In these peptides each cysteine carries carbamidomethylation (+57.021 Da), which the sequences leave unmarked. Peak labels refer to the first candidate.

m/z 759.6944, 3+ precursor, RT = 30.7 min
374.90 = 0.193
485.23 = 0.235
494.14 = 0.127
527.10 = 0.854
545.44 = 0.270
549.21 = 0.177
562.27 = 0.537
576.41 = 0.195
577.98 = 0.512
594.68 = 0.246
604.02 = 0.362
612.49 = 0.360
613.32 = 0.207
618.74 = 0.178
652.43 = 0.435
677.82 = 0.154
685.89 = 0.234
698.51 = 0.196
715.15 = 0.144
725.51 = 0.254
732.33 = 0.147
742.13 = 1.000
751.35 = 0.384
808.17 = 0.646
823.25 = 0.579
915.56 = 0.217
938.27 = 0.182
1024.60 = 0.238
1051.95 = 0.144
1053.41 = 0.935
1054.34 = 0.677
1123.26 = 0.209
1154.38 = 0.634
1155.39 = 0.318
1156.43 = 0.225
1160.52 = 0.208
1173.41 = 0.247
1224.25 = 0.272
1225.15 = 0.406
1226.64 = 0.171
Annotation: y8++ = 527.10; y4-NH3 = 549.21; b11++ = 562.27; y9++ = 577.98; b12++ = 612.49; b13-H2O++ = 652.43; y12++ = 751.35; b10 = 1024.60; b19++ = 1051.95; y8 = 1053.41; y8 isotope = 1054.34; y9 = 1154.38; y9 isotope = 1155.39
Best candidate: AGKEGM(ox)SVTFVTPNEM(ox)DYLR
Confidence in the match: 0.90
Alternative assignments: n/a
Calculated monoisotopic mass: 2276.0453 Da
Precursor mass error: +7.0 ppm
Explained intensity: 45%
Neutral mass: 2276.061 Da
Stretches of unproven order: A1-V8, T9-F10, P13-L19

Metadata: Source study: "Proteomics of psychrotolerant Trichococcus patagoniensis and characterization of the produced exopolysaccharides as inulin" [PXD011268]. Organism of origin: Trichococcus patagoniensis. Experimental condition: strain: DSM 18806T; material: cells; treatment: growth at 30 °C; extract: French press lysate, in-gel tryptic digest; fraction: gel slice b. Digestion protease: trypsin. Peptides were fragmented with CID and the spectra were recorded on LTQ Orbitrap. Fragment tolerance: 0.5 m/z.